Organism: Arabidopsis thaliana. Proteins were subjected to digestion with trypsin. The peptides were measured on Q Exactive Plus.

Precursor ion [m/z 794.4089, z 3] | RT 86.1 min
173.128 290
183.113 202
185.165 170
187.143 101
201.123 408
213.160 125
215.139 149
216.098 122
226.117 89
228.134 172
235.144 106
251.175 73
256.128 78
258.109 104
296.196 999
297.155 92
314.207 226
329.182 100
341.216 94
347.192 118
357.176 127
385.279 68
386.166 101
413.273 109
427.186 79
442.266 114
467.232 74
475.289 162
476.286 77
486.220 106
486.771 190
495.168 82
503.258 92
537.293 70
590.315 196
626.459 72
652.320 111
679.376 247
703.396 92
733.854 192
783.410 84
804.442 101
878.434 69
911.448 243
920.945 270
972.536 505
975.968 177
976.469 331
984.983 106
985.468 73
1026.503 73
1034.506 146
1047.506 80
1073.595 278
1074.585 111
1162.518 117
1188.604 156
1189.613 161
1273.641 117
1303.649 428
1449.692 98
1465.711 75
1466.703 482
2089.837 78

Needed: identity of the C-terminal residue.
Lysine [K].

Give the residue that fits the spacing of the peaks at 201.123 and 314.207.
Delta = 113.084; match: leucine or isoleucine (L/I) (residue mass 113.084).

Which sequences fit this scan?
VTIVQSSTVYN(+0.98)DTPATIDKAEK, 95%

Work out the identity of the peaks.
* 296.196 = b3-H2O
* 972.536 = y9
* 1466.703 = y13
* 1303.649 = y12
* 201.123 = b2
* 976.469 = y18-NH3++
* 173.128 = a2
* 1073.595 = y10
* 920.945 = y17++
* 314.207 = b3
* 183.113 = b2-H2O
* 590.315 = y5
* 733.854 = y13++
* 486.771 = y9++
* 975.968 = y18-H2O++
* 228.134 = int VQ
* 185.165 = int IV-CO
* 475.289 = y4
* 1189.613 = y11 13C
* 1188.604 = y11
* 215.139 = int TI
* 1034.506 = y19++
* 213.160 = int IV
* 216.098 = int QS
* 347.192 = y3
* 442.266 = int TIVQ
* 652.320 = y12++
* 413.273 = b4
* 984.983 = y18++
* 187.143 = int TI-CO
* 804.442 = y7
* 329.182 = y3-H2O
* 1449.692 = y13-NH3
* 341.216 = int IVQ
* 703.396 = y6
* 495.168 = int YN(+0.98)DT
* 537.293 = y10++
* 385.279 = a4

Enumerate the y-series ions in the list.
y3, y4, y5, y6, y7, y9, y10, y11, y12, y13, y17, y18 and y19.

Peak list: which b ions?
b2, b3 and b4.

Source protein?
Nitrilase 1 (NIT1, P32961), residues 27 to 48 (shared; other genes: 5).